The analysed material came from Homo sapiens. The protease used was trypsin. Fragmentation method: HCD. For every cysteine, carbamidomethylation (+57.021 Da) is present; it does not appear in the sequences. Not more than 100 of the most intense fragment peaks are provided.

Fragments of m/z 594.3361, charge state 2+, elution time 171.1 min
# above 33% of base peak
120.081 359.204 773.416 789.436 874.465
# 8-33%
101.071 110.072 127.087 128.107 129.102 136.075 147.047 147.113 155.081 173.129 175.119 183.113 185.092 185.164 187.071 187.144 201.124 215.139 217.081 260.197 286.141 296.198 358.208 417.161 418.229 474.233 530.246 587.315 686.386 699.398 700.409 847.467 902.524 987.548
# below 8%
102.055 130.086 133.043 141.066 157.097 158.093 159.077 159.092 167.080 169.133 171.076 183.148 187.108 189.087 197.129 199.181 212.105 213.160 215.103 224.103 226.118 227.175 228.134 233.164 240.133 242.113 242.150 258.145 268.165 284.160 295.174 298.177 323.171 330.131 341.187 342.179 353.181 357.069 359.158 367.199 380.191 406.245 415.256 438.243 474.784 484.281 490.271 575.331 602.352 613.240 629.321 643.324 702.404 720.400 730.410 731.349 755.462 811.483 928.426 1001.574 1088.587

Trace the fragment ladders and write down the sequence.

The precursor's neutral mass is 1186.658 Da, given m/z 594.3361 and charge 2+.

y ions, from the C-terminus, starting at water plus a proton (19.018):
y1 175.119: +156.101 = R
y3 359.204: +184.085 = possibly P + S (order not shown)
y4 474.233: +115.029 = D
y5 587.315: +113.082 = L/I
y6 686.386: +99.071 = V
y7 773.416: +87.030 = S
y8 874.465: +101.049 = T
y9 987.548: +113.083 = L/I
y10 1088.587: +101.039 = T
Remaining mass between the last y ion and MH+: 99.08 = V

From the N-terminus, the b series, with one proton (1.007) as its origin:
b2 201.124: +200.117 = possibly L/I + S, or T + V (order not shown)
b4 415.256: +214.132 = possibly L/I + T (order not shown)

The steps fix VTLTSVLD(184.085 Da)R, where a mass stands for residues that they leave open. Read L as L or I.

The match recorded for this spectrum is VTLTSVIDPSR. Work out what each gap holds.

184.085 = PS (calculated 184.085)
Peptide mass: 1186.656 Da (calculated).

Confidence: 0.99
Matched peaks: {"175.119": "y1", "359.204": "y3", "474.233": "y4", "587.315": "y5", "686.386": "y6", "773.416": "y7", "874.465": "y8", "987.548": "y9", "1088.587": "y10", "201.124": "b2", "415.256": "b4", "158.093": "y1-NH3", "342.179": "y3-NH3", "183.113": "b2-H2O", "296.198": "b3-H2O", "484.281": "b5-H2O", "173.129": "a2", "157.097": "PS-CO internal", "167.080": "PS-H2O internal", "171.076": "TS-H2O internal", "185.092": "PS internal", "185.164": "VI-CO internal", "187.108": "SV internal", "187.144": "TL-CO internal", "189.087": "TS internal", "197.129": "TL-H2O internal", "213.160": "VI internal", "215.139": "TL internal"}